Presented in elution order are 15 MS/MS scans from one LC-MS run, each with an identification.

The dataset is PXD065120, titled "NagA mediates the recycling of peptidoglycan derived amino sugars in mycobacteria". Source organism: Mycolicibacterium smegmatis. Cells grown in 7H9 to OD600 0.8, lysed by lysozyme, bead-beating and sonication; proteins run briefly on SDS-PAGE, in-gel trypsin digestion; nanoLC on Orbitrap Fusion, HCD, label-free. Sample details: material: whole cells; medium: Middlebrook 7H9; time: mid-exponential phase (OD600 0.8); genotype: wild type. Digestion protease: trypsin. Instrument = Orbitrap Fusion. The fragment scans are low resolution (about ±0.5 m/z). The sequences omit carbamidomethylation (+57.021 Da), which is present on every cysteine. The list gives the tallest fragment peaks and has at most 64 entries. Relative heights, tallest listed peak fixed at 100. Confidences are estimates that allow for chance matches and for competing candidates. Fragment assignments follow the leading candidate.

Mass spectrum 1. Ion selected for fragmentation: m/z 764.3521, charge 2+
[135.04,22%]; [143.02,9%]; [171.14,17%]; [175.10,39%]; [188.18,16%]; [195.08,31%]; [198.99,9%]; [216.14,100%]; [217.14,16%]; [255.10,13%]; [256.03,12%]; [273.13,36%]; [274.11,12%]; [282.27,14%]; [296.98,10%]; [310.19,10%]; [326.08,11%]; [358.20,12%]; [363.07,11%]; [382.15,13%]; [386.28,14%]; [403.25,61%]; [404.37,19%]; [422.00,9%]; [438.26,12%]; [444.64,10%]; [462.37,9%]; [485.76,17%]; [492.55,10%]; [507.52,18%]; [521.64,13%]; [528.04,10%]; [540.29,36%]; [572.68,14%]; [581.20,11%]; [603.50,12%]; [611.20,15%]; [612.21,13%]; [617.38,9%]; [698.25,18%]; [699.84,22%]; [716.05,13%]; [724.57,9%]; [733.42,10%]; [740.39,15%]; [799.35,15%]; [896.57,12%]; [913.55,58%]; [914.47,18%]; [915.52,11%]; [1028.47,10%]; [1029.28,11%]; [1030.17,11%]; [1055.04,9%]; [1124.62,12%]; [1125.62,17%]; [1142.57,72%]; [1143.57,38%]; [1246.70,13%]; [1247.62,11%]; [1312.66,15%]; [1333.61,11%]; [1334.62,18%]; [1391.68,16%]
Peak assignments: 175.10 is y1, 188.18 is a2, 216.14 is b2, 255.10 is b3-H2O, 273.13 is b3, 358.20 is a4, 386.28 is b4, 403.25 is y3, 404.37 is y3 isotope, 540.29 is y4, 611.20 is y5, 698.25 is y6, 799.35 is y7, 913.55 is y9, 914.47 is y9 isotope, 1028.47 is y10, 1142.57 is y11, 1143.57 is y11 isotope, 1312.66 is y13
Candidates, best first:
#1 NTGINDGGTSAHPMR, probability 0.99
Formula: C60H98N22O23S
Intensity explained: 51%

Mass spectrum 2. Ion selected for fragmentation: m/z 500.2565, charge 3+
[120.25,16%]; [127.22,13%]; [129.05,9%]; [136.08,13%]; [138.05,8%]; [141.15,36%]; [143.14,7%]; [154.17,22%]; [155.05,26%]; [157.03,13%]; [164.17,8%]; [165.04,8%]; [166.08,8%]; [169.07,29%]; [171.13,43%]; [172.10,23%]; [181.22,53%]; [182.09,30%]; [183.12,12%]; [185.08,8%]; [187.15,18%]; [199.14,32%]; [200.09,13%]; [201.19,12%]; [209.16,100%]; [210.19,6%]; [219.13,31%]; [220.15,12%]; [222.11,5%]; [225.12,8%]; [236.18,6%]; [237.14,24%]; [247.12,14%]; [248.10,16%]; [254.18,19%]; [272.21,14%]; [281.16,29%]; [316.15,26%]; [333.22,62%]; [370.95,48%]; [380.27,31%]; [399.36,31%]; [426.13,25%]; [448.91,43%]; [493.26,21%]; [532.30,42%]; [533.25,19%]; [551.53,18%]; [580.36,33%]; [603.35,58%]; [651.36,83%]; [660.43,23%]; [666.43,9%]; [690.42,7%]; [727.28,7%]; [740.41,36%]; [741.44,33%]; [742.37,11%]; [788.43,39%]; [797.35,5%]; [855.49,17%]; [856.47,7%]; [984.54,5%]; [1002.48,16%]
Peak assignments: 120.25 is Imm-F, 136.08 is Imm-Y, 185.08 is y3 2+, 281.16 is b3-H2O, 370.95 is y6 2+, 380.27 is b7 2+, 448.91 is b8 2+, 532.30 is y4, 533.25 is y4 isotope, 551.53 is y9 2+, 603.35 is y5, 740.41 is y6, 855.49 is y7, 856.47 is y7 isotope, 984.54 is y8-H2O, 1002.48 is y8
Candidates, best first:
#1 QAVVVFDHAYHGR, probability 0.99
Formula: C68H99N21O18
Intensity explained: 27%

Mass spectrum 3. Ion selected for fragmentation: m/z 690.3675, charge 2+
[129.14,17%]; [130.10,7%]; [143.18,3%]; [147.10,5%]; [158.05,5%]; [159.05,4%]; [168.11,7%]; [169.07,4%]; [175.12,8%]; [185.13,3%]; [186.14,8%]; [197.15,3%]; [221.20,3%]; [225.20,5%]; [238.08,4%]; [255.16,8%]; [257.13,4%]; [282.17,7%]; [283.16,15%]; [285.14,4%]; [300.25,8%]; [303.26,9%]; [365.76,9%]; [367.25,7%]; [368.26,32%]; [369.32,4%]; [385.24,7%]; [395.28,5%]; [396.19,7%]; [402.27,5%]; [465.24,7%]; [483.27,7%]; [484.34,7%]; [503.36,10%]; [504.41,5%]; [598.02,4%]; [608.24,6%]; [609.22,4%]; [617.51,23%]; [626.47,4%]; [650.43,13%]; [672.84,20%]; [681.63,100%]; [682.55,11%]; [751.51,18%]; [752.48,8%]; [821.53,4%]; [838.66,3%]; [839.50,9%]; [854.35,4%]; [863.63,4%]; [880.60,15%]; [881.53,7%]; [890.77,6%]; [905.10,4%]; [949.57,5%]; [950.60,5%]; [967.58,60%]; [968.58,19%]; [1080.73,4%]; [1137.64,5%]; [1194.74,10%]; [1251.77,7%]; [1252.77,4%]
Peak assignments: 129.14 is y1-H2O, 147.10 is y1, 158.05 is a2, 168.11 is b2-H2O, 186.14 is b2, 225.20 is b3-H2O, 282.17 is b4-H2O, 283.16 is b4-NH3, 300.25 is b4, 303.26 is y2, 395.28 is b5-H2O, 396.19 is b5-NH3, 402.27 is y3, 483.27 is b6-NH3, 484.34 is y8 2+, 503.36 is y4, 504.41 is y4 isotope, 598.02 is y11 2+, 617.51 is b12 2+ or y12-H2O 2+, 626.47 is y12 2+, 650.43 is y5, 681.63 is parent-H2O 2+, 751.51 is y6, 752.48 is y6 isotope, 880.60 is y7, 881.53 is y7 isotope, 949.57 is y8-H2O, 967.58 is y8, 968.58 is y8 isotope, 1080.73 is y9, 1137.64 is y10, 1194.74 is y11, 1251.77 is y12, 1252.77 is y12 isotope
Candidates, best first:
#1 QGGGISETFTVRK, probability 0.99
Formula: C59H98N18O20
Intensity explained: 68%

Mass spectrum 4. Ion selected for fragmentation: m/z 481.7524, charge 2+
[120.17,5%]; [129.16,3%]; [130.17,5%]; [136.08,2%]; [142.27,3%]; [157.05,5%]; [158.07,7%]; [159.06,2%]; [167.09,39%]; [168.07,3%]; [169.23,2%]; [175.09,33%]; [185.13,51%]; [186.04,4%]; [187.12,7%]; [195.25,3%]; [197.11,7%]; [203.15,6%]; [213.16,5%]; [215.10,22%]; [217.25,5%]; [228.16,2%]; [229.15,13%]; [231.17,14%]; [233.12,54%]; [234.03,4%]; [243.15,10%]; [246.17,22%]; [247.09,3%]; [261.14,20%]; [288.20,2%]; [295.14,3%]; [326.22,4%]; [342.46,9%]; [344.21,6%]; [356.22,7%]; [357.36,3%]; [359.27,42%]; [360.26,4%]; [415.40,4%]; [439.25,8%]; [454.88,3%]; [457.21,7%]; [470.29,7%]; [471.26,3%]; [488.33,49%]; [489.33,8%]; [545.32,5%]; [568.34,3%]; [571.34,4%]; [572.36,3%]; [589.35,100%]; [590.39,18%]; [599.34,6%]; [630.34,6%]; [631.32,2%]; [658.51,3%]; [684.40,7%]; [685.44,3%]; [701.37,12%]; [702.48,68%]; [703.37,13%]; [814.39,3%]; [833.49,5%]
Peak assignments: 158.07 is y1-NH3, 175.09 is y1, 228.16 is y2-H2O, 229.15 is y2-NH3, 233.12 is a2, 243.15 is b2-H2O, 246.17 is y2, 261.14 is b2, 356.22 is b3-H2O, 359.27 is y3, 360.26 is y3 isotope, 457.21 is b4-H2O, 470.29 is y4-H2O, 488.33 is y4, 489.33 is y4 isotope, 571.34 is y5-H2O, 589.35 is y5, 590.39 is y5 isotope, 684.40 is y6-H2O, 702.48 is y6, 703.37 is y6 isotope, 833.49 is y7
Candidates, best first:
#1 EMLTEIAR, probability 0.99
Formula: C40H71N11O14S
Intensity explained: 63%

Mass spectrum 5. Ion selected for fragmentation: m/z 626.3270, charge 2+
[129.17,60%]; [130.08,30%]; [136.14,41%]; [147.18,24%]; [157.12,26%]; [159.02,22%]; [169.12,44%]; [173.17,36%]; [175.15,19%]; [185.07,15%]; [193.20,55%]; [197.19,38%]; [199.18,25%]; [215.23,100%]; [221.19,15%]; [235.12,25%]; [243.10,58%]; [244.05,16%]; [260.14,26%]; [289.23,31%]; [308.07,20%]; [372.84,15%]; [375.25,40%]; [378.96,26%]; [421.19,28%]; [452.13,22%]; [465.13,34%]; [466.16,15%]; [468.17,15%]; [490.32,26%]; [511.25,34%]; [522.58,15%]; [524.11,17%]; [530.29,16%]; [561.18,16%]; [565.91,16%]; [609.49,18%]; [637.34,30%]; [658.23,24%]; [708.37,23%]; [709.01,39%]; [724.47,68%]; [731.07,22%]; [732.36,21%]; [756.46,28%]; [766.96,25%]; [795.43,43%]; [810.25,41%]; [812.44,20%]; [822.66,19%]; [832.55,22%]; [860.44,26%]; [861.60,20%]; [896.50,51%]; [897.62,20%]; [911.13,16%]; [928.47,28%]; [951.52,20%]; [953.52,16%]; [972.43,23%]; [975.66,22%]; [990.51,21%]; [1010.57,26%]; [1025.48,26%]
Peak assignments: 129.17 is y1-H2O, 136.14 is Imm-Y, 147.18 is y1, 215.23 is a2, 243.10 is b2, 260.14 is y2, 375.25 is y3, 490.32 is y4, 724.47 is y6, 795.43 is y7, 896.50 is y8, 897.62 is y8 isotope
Candidates, best first:
#1 ELLTAYADDIK, probability 0.99
Formula: C56H90N12O20
Intensity explained: 31%

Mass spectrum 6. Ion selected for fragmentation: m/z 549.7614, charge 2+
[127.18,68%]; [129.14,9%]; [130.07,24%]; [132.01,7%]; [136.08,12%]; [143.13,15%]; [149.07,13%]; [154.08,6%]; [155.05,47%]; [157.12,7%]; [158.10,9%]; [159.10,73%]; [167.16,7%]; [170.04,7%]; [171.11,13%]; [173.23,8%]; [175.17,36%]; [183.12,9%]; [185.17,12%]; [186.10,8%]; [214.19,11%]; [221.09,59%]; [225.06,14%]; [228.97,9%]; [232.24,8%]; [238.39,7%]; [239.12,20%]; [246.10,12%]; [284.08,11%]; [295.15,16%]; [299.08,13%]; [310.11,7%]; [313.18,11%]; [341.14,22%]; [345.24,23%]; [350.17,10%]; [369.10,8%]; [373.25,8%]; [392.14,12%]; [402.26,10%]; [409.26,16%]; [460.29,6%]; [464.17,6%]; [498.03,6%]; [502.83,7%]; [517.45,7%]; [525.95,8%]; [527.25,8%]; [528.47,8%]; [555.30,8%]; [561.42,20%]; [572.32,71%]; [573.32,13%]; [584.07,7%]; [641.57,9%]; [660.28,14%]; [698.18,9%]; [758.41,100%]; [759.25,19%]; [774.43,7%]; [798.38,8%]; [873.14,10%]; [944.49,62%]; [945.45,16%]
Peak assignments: 127.18 is a2, 136.08 is Imm-Y, 155.05 is b2, 157.12 is y1-H2O, 158.10 is y1-NH3, 159.10 is Imm-W, 175.17 is y1, 246.10 is y2, 313.18 is a3, 341.14 is b3, 409.26 is y3, 527.25 is b4, 555.30 is y4-NH3, 572.32 is y4, 573.32 is y4 isotope, 758.41 is y5, 759.25 is y5 isotope, 944.49 is y6, 945.45 is y6 isotope
Candidates, best first:
#1 GPWWYYAR, probability 0.99
Formula: C56H67N13O11
Intensity explained: 54%

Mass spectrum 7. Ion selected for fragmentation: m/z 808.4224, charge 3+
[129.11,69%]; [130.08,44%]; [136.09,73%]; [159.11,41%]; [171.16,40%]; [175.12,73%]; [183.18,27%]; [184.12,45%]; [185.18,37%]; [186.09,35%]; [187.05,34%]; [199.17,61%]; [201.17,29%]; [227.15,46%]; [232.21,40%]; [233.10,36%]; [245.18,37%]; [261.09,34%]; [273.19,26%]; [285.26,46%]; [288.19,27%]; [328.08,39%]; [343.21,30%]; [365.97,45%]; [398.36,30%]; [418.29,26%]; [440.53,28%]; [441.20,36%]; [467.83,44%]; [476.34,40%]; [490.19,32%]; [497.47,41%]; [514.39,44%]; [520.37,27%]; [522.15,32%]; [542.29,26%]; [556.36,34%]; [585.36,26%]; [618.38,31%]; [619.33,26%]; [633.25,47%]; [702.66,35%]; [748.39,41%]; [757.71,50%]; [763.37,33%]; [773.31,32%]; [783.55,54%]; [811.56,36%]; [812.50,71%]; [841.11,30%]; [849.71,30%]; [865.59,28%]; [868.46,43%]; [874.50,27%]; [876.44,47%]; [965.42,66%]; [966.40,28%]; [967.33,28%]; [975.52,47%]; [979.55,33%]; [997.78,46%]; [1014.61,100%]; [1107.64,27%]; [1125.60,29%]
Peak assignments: 129.11 is a1, 175.12 is y1, 232.21 is y2, 285.26 is b3, 418.29 is y4, 618.38 is y6, 783.55 is b8, 876.44 is y8, 975.52 is y9, 979.55 is b10
Candidates, best first:
#1 RAGAALENPVVADALVEETVDAGR, probability 0.90
Formula: C102H171N31O37
Intensity explained: 18%

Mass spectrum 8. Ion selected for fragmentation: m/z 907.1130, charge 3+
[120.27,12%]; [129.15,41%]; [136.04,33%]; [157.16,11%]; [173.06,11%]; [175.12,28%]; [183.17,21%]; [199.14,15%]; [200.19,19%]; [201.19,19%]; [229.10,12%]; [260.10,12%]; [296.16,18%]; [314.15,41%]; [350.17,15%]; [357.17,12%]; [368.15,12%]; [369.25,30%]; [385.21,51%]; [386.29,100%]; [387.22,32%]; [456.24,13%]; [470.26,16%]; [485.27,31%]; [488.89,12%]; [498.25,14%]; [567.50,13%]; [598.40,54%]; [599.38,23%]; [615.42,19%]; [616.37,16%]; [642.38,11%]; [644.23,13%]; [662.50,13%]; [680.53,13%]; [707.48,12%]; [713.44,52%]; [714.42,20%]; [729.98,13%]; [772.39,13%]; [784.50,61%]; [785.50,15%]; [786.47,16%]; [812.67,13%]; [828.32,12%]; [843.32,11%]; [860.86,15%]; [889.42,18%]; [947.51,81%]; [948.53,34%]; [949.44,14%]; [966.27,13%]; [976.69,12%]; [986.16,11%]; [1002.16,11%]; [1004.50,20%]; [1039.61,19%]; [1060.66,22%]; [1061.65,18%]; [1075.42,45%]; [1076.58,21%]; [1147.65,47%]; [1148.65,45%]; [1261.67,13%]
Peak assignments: 136.04 is Imm-Y, 157.16 is y1-H2O, 175.12 is y1, 369.25 is y3-NH3, 386.29 is y3, 387.22 is y3 isotope, 485.27 is y4, 598.40 is y5, 599.38 is y5 isotope, 644.23 is b6-H2O, 713.44 is y6, 714.42 is y6 isotope, 784.50 is y7, 785.50 is y7 isotope, 947.51 is y8, 948.53 is y8 isotope, 1004.50 is b10, 1060.66 is y9, 1075.42 is b11, 1076.58 is b11 isotope, 1147.65 is y10
Candidates, best first:
#1 TMKDGEGEGVAPTDALSIYADLVPNR, probability 0.99
Formula: C116H187N31O42S
Intensity explained: 51%

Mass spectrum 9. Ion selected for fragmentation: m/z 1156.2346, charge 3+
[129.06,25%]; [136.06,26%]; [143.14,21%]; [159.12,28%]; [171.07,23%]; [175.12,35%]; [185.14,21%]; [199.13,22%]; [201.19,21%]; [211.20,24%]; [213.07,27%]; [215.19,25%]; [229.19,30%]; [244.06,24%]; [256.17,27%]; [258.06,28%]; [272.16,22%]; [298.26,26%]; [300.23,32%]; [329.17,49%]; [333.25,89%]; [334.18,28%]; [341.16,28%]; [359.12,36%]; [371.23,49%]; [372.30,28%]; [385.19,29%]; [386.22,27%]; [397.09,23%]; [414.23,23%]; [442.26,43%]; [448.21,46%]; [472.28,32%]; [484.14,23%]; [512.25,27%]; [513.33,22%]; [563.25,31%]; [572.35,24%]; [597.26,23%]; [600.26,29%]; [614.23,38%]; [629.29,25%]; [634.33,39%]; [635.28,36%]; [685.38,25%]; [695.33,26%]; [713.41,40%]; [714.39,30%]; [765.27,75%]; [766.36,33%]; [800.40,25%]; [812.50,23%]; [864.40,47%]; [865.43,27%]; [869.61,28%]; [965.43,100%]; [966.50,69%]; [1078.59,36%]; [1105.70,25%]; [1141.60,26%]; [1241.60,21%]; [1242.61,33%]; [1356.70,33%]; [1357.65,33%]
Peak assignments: 136.06 is Imm-Y, 143.14 is b2, 175.12 is y1, 256.17 is b3, 333.25 is y3, 371.23 is b4, 414.23 is a5, 442.26 is b5, 448.21 is y4, 563.25 is y5, 614.23 is b7, 634.33 is y6, 685.38 is a8, 695.33 is b8-H2O, 713.41 is b8, 765.27 is y7, 766.36 is y7 isotope, 812.50 is b9, 864.40 is y8, 865.43 is y8 isotope, 965.43 is y9, 966.50 is y9 isotope, 1078.59 is y10, 1241.60 is y11, 1242.61 is b25-H2O 2+ or y23 2+, 1356.70 is y12, 1357.65 is y12 isotope
Candidates, best first:
#1 AAIDAGDVVVADKTGVIEEVSADYITVMADDGTR, probability 0.99
Formula: C147H240N38O56S
Intensity explained: 52%

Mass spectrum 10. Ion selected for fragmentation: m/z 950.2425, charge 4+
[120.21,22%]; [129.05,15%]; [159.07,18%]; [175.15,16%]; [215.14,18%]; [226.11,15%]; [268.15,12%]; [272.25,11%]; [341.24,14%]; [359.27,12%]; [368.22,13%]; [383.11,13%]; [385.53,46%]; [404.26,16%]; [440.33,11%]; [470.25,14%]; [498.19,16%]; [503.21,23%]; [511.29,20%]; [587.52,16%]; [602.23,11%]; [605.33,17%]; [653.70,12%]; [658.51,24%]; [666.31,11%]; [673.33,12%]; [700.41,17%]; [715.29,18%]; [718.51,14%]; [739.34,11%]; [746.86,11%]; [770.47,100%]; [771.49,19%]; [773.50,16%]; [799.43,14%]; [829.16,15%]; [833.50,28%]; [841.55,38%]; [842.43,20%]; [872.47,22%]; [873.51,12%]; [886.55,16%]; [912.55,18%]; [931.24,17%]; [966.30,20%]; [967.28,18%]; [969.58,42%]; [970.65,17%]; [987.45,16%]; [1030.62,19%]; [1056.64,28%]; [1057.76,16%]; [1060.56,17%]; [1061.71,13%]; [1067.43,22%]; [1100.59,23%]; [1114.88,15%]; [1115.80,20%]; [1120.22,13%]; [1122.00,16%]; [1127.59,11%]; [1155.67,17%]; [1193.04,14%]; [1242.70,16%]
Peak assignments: 385.53 is y8 2+, 404.26 is y4, 503.21 is y5, 605.33 is b6, 673.33 is y7, 700.41 is b7-H2O, 718.51 is b7, 770.47 is y8, 771.49 is y8 isotope, 833.50 is b8, 841.55 is y9, 842.43 is y9 isotope, 912.55 is y10, 969.58 is y11, 970.65 is y11 isotope, 1056.64 is y12, 1100.59 is b11, 1120.22 is b22 2+, 1127.59 is y13, 1155.67 is b23 2+, 1242.70 is y14
Candidates, best first:
#1 FGATEVLDPAVDDVAALDPKVDAFVDASGAAPAVVSGIK, probability 0.99
Formula: C170H269N41O57
Intensity explained: 44%

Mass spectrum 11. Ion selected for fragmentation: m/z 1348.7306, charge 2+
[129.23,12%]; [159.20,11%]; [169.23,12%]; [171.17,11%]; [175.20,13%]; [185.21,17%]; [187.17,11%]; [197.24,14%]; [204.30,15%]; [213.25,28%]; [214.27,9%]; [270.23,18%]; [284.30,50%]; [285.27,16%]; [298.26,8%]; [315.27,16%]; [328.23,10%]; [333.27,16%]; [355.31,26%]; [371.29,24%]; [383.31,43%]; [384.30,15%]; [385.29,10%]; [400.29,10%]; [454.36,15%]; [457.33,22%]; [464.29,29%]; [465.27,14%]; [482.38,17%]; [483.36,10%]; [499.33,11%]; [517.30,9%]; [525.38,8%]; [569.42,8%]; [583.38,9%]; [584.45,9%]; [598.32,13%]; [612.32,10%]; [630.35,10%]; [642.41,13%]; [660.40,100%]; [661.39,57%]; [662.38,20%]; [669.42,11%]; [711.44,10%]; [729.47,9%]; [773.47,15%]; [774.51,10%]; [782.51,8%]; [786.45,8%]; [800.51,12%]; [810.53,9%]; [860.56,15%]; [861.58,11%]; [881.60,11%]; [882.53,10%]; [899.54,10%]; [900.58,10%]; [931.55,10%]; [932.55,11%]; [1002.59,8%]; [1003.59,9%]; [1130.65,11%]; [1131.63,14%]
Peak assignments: 129.23 is y1-H2O, 185.21 is a2, 187.17 is y2-NH3, 204.30 is y2, 213.25 is b2, 284.30 is b3, 315.27 is y3-H2O, 333.27 is y3, 355.31 is a4, 383.31 is b4, 384.30 is b4 isotope, 454.36 is a5, 464.29 is y4, 482.38 is b5, 569.42 is b6, 642.41 is y6-H2O, 660.40 is y6, 661.39 is y6 isotope, 773.47 is y7, 774.51 is y7 isotope, 800.51 is a9, 810.53 is b9-H2O, 860.56 is y8, 881.60 is b10-H2O, 899.54 is b10, 931.55 is y9, 1002.59 is y10, 1130.65 is y12
Candidates, best first:
#1 LVAVVSDGSAVLGLGDIGAAASLPVMEGK, probability 0.99
Formula: C118H202N30O39S
Intensity explained: 59%

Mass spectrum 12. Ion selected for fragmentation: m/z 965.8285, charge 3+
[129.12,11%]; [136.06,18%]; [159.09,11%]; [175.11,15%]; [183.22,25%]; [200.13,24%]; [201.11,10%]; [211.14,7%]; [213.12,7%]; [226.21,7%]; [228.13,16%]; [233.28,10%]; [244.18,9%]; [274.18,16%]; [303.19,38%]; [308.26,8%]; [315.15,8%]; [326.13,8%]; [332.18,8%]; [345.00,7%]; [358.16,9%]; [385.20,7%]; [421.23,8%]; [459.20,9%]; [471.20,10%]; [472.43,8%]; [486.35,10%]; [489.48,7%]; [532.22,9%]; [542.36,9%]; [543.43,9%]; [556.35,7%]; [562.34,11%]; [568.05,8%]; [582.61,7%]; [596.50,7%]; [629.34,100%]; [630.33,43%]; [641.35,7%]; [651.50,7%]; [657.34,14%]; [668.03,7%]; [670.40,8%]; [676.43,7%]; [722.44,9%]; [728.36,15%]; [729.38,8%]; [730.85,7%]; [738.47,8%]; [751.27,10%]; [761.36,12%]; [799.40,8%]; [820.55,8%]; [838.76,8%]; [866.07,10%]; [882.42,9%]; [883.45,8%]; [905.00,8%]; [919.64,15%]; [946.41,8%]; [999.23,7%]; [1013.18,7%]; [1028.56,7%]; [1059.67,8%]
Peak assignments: 136.06 is Imm-Y, 175.11 is y1, 200.13 is a2, 211.14 is b2-NH3, 228.13 is b2, 303.19 is y2, 315.15 is y6 2+, 421.23 is b4-NH3, 532.22 is y5, 629.34 is y6, 630.33 is y6 isotope, 670.40 is a6, 728.36 is y7, 729.38 is y7 isotope, 799.40 is y8, 946.41 is y9, 1059.67 is y10
Candidates, best first:
#1 QVPIFIADYVLAGYGTGAIM(+15.99)AVPGGDQR, probability 0.90
Formula: C131H203N33O39S
Intensity explained: 44%

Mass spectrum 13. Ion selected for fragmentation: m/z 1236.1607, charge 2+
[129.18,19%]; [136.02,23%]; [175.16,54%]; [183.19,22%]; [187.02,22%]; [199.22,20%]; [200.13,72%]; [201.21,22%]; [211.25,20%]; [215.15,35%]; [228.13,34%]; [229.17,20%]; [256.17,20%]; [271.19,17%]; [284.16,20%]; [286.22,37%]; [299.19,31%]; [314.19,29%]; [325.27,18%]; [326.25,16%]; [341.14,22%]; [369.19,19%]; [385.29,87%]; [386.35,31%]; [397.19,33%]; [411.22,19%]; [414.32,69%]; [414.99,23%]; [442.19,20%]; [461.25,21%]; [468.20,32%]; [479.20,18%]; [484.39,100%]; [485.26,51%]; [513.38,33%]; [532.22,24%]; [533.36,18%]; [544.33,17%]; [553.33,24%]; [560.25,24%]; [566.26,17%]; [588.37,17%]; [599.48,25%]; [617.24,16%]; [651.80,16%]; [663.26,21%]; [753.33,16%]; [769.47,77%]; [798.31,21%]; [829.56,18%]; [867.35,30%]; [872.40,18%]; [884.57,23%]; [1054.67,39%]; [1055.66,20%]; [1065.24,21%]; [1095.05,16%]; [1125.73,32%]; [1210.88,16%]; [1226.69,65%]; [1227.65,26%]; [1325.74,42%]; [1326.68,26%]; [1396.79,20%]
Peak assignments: 136.02 is Imm-Y, 175.16 is y1, 183.19 is b2-NH3, 200.13 is b2, 271.19 is a3 or y2-NH3, 299.19 is b3, 385.29 is y3, 386.35 is y3 isotope, 397.19 is b4-NH3, 414.32 is b4, 484.39 is y4, 513.38 is b5, 599.48 is y5, 769.47 is y7, 872.40 is b8-H2O, 884.57 is y8, 1054.67 is y10, 1055.66 is y10 isotope, 1125.73 is y11, 1226.69 is y12, 1325.74 is y13, 1326.68 is y13 isotope, 1396.79 is y14
Candidates, best first:
#1 AQVDVYTLANAVTAGLDGLDVPLR, probability 0.99
Formula: C109H179N29O36
Intensity explained: 51%

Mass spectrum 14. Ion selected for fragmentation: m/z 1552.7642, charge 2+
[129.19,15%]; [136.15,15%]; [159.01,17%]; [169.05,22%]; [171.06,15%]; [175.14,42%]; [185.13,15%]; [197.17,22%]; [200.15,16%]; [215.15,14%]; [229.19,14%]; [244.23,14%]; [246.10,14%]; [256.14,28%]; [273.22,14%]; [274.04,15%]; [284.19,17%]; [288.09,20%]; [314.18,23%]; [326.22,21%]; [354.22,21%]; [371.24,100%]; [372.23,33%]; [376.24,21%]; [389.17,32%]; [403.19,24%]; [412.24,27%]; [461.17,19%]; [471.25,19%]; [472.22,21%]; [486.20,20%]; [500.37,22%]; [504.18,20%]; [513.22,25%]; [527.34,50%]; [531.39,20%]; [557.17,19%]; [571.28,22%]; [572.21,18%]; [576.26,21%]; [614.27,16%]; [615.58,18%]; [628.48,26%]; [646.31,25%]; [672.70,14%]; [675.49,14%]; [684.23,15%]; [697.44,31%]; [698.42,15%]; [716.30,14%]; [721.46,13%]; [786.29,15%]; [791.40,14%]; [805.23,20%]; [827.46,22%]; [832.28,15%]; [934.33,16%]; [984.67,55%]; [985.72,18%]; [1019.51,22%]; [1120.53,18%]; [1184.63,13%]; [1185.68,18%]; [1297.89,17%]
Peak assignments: 159.01 is Imm-W, 175.14 is y1, 256.14 is y2-H2O, 354.22 is y3-NH3, 371.24 is y3, 372.23 is y3 isotope, 513.22 is b6-H2O, 527.34 is y5, 646.31 is b7, 697.44 is y7, 698.42 is y7 isotope, 832.28 is b8, 984.67 is y10, 985.72 is y10 isotope, 1184.63 is y12, 1297.89 is y13
Candidates, best first:
#1 AADTGDDWTPTGFPVEFLSLGTEGIGVPVR, probability 0.90
Formula: C140H210N34O46
Intensity explained: 36%

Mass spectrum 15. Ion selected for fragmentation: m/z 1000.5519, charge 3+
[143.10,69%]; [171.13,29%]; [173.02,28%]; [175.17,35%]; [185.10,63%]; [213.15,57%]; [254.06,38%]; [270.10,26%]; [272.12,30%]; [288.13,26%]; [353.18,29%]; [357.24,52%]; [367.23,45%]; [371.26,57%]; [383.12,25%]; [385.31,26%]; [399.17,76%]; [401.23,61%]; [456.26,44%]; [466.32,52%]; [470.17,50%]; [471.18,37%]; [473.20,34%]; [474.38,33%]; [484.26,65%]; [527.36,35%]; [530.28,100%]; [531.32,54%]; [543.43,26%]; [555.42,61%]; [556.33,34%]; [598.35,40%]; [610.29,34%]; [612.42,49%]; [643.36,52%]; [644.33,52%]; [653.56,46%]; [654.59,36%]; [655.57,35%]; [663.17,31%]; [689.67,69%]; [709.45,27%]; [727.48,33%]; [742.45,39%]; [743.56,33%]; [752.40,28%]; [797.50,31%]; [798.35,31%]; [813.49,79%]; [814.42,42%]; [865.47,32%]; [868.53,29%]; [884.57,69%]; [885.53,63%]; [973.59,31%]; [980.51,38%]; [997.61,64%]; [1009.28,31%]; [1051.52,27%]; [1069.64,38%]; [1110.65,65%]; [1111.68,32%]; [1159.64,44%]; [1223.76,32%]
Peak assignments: 143.10 is a2, 171.13 is b2, 175.17 is y1, 473.20 is y4, 530.28 is y5, 643.36 is y6, 709.45 is a7, 742.45 is y7, 813.49 is y8, 814.42 is y8 isotope, 884.57 is y9, 997.61 is y10, 1051.52 is y11-NH3
Candidates, best first:
#1 GLQPLLDELALIDAAPDADALAAVLGGLQR, probability 0.90
Formula: C133H223N35O43
Intensity explained: 24%